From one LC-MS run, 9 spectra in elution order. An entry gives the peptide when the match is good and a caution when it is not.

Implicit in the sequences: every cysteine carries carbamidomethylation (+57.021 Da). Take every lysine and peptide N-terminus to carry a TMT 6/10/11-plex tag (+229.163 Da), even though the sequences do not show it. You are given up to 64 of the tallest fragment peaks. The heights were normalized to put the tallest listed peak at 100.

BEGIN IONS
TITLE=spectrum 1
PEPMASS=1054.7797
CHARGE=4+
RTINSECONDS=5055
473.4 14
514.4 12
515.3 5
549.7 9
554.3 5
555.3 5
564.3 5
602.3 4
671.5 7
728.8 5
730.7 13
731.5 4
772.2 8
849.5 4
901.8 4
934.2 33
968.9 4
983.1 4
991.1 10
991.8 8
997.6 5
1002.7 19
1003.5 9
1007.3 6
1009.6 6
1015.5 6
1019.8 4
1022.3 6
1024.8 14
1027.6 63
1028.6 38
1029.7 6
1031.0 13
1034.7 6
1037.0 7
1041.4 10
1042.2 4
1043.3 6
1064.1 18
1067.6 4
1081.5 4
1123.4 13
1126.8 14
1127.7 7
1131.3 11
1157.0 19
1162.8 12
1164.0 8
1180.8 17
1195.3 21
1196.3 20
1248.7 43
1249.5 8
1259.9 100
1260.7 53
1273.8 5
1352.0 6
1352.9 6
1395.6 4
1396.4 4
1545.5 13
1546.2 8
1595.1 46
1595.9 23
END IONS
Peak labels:
473.4,y2
602.3,y3
730.7,y4
1027.6,y7
514.4,y7²⁺
1126.8,y8
849.5,y15²⁺
1067.6,b14²⁺
1259.9,b17²⁺
1595.1,b25²⁺
1009.6,y7-H2O
671.5,b4-H2O
731.5,y4 iso1
1028.6,y7 iso1
1127.7,y8 iso1
Proposed sequence: SENEN[Deamidated]QEQIEESKEQQEPSSGGSVVPTVQEPK 30%; or SEN[Deamidated]ENQEQIEESKEQQEPSSGGSVVPTVQEPK 25%; or SENENQ[Deamidated]EQIEESKEQQEPSSGGSVVPTVQEPK 10%; or SENENQEQ[Deamidated]IEESKEQQEPSSGGSVVPTVQEPK 10%
The doubt is over which residue is modified.

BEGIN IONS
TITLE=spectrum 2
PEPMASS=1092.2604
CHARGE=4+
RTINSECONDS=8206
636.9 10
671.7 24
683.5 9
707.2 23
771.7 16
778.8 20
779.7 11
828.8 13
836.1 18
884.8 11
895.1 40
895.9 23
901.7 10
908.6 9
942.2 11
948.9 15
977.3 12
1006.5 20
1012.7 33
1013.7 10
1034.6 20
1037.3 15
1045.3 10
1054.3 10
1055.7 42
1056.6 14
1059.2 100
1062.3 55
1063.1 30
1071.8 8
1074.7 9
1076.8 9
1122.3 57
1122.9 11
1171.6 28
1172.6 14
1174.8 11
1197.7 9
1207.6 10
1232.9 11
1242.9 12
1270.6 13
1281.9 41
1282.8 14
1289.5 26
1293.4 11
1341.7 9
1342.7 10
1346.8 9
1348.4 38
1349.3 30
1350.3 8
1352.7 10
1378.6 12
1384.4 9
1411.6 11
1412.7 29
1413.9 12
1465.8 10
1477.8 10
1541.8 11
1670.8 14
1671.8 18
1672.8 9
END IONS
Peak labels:
1352.7,y12
895.1,y16²⁺
1122.3,y20²⁺
1242.9,y23²⁺
1348.4,y25²⁺
683.5,b5
1270.6,b10
1341.7,b11
1541.8,b13
1670.8,b14
1012.7,b18²⁺
1062.3,b19²⁺
1232.9,b22²⁺
1289.5,b23²⁺
1171.6,b9 or y21²⁺
1412.7,b12 or y26²⁺
1671.8,b14 iso1
Proposed sequence: LGLGIDEDEVAAEEPNAAVPDEIPPLEGDEDASRMEEVD with an M+1 precursor 30%; or LGLGIDEDEVAAEEPN[Deamidated]AAVPDEIPPLEGDEDASRMEEVD 10%

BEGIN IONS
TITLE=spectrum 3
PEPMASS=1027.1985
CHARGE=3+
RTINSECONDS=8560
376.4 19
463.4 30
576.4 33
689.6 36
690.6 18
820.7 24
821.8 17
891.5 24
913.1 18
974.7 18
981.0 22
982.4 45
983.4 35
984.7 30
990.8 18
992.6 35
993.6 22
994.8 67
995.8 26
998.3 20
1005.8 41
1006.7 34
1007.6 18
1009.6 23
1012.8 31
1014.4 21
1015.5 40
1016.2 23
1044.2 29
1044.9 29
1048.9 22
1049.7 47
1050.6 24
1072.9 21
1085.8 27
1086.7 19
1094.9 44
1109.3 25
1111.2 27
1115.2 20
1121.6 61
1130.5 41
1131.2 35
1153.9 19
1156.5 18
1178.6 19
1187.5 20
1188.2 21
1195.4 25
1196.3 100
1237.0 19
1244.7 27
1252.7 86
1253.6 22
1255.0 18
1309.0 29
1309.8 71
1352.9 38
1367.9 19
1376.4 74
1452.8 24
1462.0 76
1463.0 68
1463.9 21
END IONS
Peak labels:
376.4,y1
463.4,y2
576.4,y3
689.6,y4
891.5,y6
992.6,y7
1049.7,y16²⁺
1178.6,y18²⁺
1376.4,y21²⁺
982.4,b6
994.8,b14²⁺
1044.9,b15²⁺
1094.9,b16²⁺
1130.5,b17²⁺
1196.3,b18²⁺
1252.7,b19²⁺
1352.9,b21²⁺
1121.6,b17-H2O²⁺
690.6,y4 iso1
983.4,b6 iso1
993.6,y7 iso1
Proposed sequence: VTYMEEERN[Deamidated]FTTEQVTAMLLSK 45%; or VTYMEEER[Deamidated]NFTTEQVTAMLLSK 30%; or VTYMEEERNFTTEQ[Deamidated]VTAMLLSK 20%
The doubt is over which residue is modified.

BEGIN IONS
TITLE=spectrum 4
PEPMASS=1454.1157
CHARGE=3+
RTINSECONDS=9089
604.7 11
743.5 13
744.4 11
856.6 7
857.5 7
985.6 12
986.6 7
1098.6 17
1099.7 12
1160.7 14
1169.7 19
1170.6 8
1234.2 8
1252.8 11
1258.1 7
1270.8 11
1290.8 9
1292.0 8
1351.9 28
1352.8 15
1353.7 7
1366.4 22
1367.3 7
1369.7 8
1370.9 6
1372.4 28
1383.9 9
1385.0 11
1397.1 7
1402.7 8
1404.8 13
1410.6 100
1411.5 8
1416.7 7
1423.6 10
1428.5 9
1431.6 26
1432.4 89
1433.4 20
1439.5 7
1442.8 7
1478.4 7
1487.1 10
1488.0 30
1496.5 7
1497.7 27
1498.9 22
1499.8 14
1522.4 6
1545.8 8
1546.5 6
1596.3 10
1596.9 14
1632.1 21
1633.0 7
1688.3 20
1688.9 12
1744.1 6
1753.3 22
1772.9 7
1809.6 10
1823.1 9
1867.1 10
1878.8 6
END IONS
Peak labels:
604.7,y3
1234.2,y16²⁺
1383.9,y19²⁺
1432.4,y20²⁺
1496.5,y21²⁺
1545.8,y22²⁺
1596.3,y23²⁺
1632.1,y24²⁺
1688.3,y25²⁺
1753.3,y26²⁺
1809.6,y27²⁺
743.5,b5
856.6,b6
985.6,b7
1098.6,b8
1169.7,b9
1270.8,b10
1369.7,b11
1497.7,b12
1772.9,b27²⁺
1372.4,b30³⁺
1410.6,b31³⁺
1744.1,y26-H2O²⁺
1351.9,b11-H2O
986.6,b7 iso1
1099.7,b8 iso1
1170.6,b9 iso1
1352.8,b11-H2O iso1
1370.9,b11 iso1
1498.9,b12 iso1
Proposed sequence: LNATNIELATVQPGQN[Deamidated]FHMFTKEELEEVIKDI 30%; or LNATNIELATVQPGQ[Deamidated]NFHMFTKEELEEVIKDI 20%
The doubt is over which residue is modified.

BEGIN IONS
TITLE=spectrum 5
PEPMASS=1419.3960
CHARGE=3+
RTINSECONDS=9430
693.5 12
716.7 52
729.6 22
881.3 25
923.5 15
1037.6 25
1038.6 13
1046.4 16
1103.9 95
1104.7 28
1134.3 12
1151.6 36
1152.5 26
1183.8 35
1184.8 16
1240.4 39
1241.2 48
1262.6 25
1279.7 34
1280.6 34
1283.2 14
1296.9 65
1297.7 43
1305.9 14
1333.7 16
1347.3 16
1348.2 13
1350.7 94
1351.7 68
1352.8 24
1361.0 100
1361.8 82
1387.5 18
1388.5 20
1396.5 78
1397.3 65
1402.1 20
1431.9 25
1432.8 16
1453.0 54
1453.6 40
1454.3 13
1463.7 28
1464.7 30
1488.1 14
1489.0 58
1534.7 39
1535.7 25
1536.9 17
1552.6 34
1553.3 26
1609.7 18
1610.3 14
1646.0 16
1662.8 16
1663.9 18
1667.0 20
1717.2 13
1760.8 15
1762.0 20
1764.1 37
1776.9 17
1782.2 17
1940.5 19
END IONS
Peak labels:
693.5,y4
923.5,y6
1037.6,y7
1151.6,y8
1279.7,y9
1350.7,y10
1463.7,y11
1534.7,y12
1662.8,y13
729.6,b5
1431.9,b9
716.7,b9²⁺
881.3,b12²⁺
1046.4,b15²⁺
1103.9,b16²⁺
1183.8,b17²⁺
1240.4,b18²⁺
1296.9,b19²⁺
1361.0,b20²⁺
1396.5,b21²⁺
1453.0,b22²⁺
1552.6,b24²⁺
1609.7,b25²⁺
1717.2,b27²⁺
1262.6,y9-NH3
1333.7,y10-NH3
1038.6,y7 iso1
1152.5,y8 iso1
1280.6,y9 iso1
1351.7,y10 iso1
1432.8,b9 iso1
1464.7,y11 iso1
1535.7,y12 iso1
1663.9,y13 iso1
Proposed sequence: ITAVDKTEDSLEGCLDCLLQALAQNNTETSEK with an M+2 precursor 60%; or ITAVDKTEDSLEGCLDCLLQ[Deamidated]ALAQNNTETSEK with an M+1 precursor 15%; or ITAVDKTEDSLEGCLDCLLQALAQN[Deamidated]NTETSEK with an M+1 precursor 5%; or ITAVDKTEDSLEGCLDCLLQALAQNN[Deamidated]TETSEK with an M+1 precursor 5%
Either deamidation, or the instrument picked a heavier isotope.

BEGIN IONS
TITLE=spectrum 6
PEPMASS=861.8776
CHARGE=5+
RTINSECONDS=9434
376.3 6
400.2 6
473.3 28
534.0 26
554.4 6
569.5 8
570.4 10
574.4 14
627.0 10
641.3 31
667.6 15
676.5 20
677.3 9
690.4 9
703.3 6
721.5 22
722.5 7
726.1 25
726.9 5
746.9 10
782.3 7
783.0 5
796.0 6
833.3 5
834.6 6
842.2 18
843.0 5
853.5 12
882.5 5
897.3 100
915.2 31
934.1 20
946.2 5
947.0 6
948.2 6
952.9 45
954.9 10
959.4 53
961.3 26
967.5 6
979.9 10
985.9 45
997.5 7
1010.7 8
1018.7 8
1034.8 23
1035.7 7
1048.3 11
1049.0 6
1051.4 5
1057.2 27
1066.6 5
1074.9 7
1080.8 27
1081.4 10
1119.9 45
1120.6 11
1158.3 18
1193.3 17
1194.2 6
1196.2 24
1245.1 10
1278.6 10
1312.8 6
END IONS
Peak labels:
376.3,y1
473.3,y2
574.4,y3
721.5,y4
834.6,y5
1119.9,y18²⁺
1193.3,y19²⁺
915.2,y20³⁺
952.9,y21³⁺
985.9,y22³⁺
1018.7,y23³⁺
1057.2,y24³⁺
1080.8,y25³⁺
554.4,b3
667.6,b4
853.5,b5
967.5,b6
1066.6,b7
534.0,b7²⁺
569.5,b8²⁺
627.0,b9²⁺
676.5,b10²⁺
726.1,b11²⁺
961.3,b13²⁺
1034.8,b14²⁺
722.5,y4 iso1
Proposed sequence: NPILWNVADVVIKFPEEEAPSTVLSQNLFTPK with a sodium ion in place of a proton (+21.982 Da); the site is not settled 90%

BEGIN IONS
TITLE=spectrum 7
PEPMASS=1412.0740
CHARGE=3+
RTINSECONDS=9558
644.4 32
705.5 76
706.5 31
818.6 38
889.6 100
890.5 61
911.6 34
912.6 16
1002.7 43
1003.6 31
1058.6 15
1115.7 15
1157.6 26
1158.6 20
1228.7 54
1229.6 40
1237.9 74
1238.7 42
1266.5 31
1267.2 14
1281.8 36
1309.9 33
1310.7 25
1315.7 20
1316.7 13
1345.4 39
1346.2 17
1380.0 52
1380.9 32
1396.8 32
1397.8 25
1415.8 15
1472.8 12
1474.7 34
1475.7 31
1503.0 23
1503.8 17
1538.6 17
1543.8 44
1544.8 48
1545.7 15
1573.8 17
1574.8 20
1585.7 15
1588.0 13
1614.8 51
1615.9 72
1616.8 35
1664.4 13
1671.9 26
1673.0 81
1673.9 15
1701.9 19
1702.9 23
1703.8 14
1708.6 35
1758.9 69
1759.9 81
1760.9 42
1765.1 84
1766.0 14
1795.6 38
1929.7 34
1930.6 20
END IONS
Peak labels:
705.5,y4
818.6,y5
889.6,y6
1002.7,y7
1115.7,y8
1474.7,y11
1573.8,y12
1702.9,y13
1281.8,y21²⁺
1538.6,y27²⁺
1795.6,y32²⁺
644.4,b3
911.6,b6
1058.6,b7
1157.6,b8
1228.7,b9
1315.7,b10
1543.8,b12
1614.8,b13
1671.9,b14
1758.9,b15
1266.5,b22²⁺
1380.0,b24²⁺
1673.0,b29²⁺
1708.6,b30²⁺
1765.1,b31²⁺
1929.7,b34²⁺
1396.8,b11-H2O
706.5,y4 iso1
890.5,y6 iso1
912.6,b6 iso1
1003.6,y7 iso1
1158.6,b8 iso1
1229.6,b9 iso1
1316.7,b10 iso1
1397.8,b11-H2O iso1
1475.7,y11 iso1
1544.8,b12 iso1
1574.8,y12 iso1
1703.8,y13 iso1
1759.9,b15 iso1
Proposed sequence: WDIPGIFVASVEAGSPAEFSQLQ[Deamidated]VDDEIIAINNTK with an M+1 precursor 35%; or WDIPGIFVASVEAGSPAEFSQ[Deamidated]LQVDDEIIAINNTK with an M+1 precursor 30%; or WDIPGIFVASVEAGSPAEFSQLQVDDEIIAINNTK with an M+2 precursor 25%
Either deamidation, or the instrument picked a heavier isotope.

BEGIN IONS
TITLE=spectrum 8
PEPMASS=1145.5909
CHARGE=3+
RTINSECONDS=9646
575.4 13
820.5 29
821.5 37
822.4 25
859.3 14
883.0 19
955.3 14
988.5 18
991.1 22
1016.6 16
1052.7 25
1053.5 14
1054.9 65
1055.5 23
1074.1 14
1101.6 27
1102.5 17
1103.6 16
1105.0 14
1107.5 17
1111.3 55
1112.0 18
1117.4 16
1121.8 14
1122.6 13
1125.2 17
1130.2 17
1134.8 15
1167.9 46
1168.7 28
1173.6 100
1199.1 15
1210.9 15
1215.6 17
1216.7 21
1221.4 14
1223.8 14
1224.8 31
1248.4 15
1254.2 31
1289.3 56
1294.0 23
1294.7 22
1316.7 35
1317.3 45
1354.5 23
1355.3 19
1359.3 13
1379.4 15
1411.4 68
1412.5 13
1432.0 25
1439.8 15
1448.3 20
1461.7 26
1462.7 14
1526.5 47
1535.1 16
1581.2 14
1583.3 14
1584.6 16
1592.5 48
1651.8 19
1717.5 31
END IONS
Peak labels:
859.3,y7
988.5,y8
1101.6,y9
1448.3,y26²⁺
1526.5,y27²⁺
575.4,b9²⁺
883.0,b14²⁺
955.3,b16²⁺
1054.9,b18²⁺
1111.3,b19²⁺
1167.9,b20²⁺
1354.5,b23²⁺
1461.7,b25²⁺
1535.1,b26²⁺
1102.5,y9 iso1
Proposed sequence: GPRPVQSVVPEMEESGAQLLLEMLTFNPH 90%
Bond coverage: 13 of 28
Order not fixed by the main ion series: G1-P2, P4-V9, P10-E14, S15-G16, A17-Q18, L24-T25, N27-H29

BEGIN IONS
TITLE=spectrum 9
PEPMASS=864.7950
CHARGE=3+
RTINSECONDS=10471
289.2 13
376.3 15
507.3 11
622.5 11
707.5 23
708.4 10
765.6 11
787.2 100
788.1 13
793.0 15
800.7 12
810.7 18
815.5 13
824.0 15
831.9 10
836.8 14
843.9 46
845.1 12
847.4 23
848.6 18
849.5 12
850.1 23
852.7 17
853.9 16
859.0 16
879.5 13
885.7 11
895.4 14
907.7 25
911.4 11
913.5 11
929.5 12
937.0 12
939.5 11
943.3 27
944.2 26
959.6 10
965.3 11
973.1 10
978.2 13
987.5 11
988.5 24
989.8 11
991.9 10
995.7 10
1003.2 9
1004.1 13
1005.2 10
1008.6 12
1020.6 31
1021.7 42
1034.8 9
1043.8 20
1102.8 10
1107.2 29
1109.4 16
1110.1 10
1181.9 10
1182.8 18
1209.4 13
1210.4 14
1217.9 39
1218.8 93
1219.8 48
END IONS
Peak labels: no ion series assigned
Proposed sequence: none found

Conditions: The sample was obtained from Homo sapiens. The proteins underwent trypsin digestion. For these measurements the instrument was Orbitrap Fusion Lumos and fragmentation was done by CID. Fragment m/z values are accurate only to about 0.5.